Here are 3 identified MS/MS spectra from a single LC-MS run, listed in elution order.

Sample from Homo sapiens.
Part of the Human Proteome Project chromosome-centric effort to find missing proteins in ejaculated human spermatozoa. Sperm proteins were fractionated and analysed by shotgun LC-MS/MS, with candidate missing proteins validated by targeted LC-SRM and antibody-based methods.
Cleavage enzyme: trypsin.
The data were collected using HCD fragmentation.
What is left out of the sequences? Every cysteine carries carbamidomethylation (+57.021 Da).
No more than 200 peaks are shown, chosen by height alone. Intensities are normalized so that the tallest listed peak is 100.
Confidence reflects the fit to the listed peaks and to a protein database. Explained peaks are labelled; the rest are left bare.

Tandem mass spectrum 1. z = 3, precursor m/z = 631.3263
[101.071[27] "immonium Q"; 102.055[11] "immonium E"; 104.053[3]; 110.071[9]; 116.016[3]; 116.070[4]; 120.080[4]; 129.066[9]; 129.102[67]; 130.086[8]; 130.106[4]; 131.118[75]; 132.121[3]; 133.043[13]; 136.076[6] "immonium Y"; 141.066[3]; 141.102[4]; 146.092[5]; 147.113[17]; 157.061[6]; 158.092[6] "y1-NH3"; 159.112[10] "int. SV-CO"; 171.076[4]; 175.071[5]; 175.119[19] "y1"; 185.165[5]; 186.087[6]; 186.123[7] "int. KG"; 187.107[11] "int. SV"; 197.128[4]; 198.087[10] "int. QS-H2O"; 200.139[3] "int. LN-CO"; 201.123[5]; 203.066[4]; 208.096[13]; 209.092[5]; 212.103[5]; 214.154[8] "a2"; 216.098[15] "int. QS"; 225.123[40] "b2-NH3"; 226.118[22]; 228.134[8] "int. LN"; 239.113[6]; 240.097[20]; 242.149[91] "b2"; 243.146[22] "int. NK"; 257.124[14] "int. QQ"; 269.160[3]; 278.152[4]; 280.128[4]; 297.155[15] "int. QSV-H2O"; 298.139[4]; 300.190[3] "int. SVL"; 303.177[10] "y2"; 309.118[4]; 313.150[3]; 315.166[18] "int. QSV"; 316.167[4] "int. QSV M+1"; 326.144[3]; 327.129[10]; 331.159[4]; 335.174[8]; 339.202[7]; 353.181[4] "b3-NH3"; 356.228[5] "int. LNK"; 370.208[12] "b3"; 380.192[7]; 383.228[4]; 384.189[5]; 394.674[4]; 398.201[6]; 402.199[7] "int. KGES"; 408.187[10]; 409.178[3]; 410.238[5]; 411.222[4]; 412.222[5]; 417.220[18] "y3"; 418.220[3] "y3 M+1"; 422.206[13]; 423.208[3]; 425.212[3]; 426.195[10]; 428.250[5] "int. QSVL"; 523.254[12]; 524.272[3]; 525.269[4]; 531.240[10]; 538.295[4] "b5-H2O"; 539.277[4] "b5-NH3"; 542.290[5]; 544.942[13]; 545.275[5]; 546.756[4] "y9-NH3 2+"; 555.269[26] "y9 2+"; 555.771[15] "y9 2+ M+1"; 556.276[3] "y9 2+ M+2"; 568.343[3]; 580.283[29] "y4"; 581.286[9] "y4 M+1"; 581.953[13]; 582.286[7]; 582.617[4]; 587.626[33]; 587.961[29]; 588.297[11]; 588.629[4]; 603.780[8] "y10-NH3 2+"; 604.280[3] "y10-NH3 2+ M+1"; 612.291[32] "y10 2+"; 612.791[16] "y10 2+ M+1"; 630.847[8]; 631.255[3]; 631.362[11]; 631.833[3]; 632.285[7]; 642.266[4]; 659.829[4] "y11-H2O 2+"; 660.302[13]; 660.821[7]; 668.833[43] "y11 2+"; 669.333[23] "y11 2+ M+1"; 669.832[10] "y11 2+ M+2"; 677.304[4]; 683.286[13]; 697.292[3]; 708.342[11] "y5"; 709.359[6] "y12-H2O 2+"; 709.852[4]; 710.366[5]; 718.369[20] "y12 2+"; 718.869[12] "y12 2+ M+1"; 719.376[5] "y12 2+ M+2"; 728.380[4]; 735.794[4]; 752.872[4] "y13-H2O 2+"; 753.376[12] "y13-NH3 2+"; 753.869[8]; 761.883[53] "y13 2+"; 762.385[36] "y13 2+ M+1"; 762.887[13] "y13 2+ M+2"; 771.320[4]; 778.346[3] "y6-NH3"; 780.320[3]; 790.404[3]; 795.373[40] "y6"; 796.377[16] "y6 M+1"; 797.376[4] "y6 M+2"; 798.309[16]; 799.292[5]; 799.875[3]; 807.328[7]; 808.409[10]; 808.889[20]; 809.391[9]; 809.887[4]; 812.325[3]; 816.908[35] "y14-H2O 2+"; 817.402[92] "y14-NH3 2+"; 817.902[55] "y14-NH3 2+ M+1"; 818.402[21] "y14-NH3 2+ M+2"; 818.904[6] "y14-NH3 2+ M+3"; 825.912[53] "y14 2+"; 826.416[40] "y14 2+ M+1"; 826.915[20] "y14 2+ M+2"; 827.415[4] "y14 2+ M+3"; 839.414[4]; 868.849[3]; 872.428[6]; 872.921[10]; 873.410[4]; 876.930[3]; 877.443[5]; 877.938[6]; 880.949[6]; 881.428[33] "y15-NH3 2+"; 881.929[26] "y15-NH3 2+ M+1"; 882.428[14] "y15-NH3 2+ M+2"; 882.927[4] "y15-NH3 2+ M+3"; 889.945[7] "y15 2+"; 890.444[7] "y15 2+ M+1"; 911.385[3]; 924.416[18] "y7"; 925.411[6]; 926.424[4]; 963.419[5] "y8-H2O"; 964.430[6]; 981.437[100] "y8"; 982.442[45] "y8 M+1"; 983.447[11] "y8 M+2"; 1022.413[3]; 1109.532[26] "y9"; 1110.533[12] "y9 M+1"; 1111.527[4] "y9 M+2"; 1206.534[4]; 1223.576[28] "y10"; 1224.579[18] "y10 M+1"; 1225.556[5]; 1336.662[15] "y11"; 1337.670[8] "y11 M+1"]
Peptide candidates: {"IQQSVLNKGESQYNQR": "almost certain, 99%"}
Calculated mass: 1890.9548 Da
Backbone bonds with an ion: 15 of 15
Taxon: Homo sapiens

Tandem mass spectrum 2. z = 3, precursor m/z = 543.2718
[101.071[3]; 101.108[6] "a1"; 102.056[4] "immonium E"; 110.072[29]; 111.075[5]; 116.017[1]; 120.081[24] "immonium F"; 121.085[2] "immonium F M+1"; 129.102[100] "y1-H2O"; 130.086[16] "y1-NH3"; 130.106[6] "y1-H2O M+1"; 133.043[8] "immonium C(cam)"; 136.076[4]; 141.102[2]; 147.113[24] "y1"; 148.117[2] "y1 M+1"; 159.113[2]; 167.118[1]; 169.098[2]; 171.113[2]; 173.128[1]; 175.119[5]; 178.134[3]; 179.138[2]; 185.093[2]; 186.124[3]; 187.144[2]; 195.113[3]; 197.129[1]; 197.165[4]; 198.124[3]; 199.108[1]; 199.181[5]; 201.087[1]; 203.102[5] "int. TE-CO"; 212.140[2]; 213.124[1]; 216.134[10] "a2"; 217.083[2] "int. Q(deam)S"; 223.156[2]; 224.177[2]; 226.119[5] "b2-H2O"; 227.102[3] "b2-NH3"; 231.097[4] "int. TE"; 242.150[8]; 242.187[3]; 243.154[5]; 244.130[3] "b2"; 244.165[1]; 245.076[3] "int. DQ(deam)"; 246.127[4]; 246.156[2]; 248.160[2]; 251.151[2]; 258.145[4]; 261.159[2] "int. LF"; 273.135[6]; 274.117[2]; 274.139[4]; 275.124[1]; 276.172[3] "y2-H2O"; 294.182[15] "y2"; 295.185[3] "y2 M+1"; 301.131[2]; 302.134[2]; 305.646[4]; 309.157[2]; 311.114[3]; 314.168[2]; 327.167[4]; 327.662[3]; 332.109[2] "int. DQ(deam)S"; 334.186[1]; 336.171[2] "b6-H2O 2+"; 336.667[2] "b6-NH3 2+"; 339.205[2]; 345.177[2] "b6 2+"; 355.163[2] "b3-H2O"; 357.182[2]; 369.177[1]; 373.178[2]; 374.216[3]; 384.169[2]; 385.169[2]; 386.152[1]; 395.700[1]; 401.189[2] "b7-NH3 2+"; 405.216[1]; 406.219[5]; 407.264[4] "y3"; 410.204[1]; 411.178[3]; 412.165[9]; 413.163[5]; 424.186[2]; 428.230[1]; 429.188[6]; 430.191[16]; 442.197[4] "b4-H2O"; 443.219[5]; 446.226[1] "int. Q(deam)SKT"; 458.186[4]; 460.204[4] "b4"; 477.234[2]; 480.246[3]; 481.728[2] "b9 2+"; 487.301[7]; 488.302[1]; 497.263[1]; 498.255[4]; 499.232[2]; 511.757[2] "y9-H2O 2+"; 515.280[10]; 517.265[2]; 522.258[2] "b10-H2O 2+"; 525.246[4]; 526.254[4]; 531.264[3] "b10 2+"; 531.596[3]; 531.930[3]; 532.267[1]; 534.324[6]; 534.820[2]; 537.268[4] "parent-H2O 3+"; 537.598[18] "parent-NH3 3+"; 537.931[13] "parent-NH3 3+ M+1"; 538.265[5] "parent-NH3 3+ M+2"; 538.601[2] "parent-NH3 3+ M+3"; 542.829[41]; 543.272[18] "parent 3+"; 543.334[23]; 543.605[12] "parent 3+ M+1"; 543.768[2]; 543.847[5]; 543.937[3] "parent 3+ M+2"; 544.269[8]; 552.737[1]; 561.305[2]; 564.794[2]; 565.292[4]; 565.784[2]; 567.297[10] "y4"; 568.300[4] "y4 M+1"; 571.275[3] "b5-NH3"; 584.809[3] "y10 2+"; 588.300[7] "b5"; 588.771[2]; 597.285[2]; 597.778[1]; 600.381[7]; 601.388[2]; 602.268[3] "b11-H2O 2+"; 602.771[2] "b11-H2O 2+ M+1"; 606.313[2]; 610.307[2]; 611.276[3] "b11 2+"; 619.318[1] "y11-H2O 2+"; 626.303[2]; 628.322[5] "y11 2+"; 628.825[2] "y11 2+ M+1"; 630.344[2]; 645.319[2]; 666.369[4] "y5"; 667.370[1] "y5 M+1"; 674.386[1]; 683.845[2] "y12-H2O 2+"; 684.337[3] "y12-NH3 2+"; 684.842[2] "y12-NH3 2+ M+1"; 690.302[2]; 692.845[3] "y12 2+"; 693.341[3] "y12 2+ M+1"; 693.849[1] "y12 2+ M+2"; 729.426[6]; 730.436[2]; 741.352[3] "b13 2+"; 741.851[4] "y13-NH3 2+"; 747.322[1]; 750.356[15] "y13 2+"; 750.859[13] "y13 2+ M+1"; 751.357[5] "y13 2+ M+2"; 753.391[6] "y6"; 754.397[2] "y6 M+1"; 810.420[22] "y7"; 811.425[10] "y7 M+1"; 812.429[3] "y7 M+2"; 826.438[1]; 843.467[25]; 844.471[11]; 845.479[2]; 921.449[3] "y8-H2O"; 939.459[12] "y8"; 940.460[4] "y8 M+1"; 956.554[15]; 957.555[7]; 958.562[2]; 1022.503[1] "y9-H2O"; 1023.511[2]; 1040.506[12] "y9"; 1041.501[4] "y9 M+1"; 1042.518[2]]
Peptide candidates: {"KDQ(deam)SKTEGSVCLFK": "almost certain, 99%"}
Calculated mass: 1626.7923 Da
Backbone bonds with an ion: 13 of 13
Taxon: Homo sapiens

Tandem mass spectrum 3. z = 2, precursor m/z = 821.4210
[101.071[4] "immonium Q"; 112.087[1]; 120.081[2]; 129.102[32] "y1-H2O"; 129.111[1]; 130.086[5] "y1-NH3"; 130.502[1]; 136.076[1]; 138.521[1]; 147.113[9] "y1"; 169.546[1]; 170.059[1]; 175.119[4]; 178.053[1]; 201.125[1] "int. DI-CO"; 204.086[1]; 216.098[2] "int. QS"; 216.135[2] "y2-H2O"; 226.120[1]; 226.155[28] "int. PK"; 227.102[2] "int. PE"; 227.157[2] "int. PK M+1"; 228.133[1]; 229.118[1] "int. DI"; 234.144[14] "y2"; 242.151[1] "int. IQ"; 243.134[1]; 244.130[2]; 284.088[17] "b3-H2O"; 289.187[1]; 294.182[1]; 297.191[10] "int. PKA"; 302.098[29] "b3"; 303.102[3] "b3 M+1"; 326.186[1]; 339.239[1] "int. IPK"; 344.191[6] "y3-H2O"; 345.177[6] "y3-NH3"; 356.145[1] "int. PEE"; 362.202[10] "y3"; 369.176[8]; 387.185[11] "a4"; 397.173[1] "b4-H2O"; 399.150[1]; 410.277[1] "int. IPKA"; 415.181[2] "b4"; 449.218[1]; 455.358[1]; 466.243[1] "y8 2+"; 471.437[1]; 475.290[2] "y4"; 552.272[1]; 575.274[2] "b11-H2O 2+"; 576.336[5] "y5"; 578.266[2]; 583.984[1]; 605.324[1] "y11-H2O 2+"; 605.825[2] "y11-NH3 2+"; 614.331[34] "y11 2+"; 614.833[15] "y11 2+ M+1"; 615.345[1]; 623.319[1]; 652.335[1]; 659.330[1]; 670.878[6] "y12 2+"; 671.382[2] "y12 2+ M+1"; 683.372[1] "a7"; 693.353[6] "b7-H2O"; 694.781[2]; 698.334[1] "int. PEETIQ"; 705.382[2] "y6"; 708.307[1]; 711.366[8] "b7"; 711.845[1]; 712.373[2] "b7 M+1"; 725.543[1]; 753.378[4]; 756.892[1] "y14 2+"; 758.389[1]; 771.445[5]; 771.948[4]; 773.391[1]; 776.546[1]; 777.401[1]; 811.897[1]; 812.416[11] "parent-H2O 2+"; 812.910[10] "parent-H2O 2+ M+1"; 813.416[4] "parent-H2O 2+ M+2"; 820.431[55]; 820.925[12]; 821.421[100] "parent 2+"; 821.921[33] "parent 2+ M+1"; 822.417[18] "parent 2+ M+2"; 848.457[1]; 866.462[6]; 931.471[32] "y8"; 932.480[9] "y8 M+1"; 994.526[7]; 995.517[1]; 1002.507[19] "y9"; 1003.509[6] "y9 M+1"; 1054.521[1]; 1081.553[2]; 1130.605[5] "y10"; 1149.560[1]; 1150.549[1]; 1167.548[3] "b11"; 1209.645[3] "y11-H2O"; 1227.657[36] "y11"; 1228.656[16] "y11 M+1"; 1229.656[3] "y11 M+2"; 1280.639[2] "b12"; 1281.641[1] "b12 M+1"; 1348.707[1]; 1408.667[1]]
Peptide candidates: {"EGDIPKAPEETIQSK": "almost certain, 99%"}
Calculated mass: 1640.8257 Da
Backbone bonds with an ion: 12 of 14
Taxon: Homo sapiens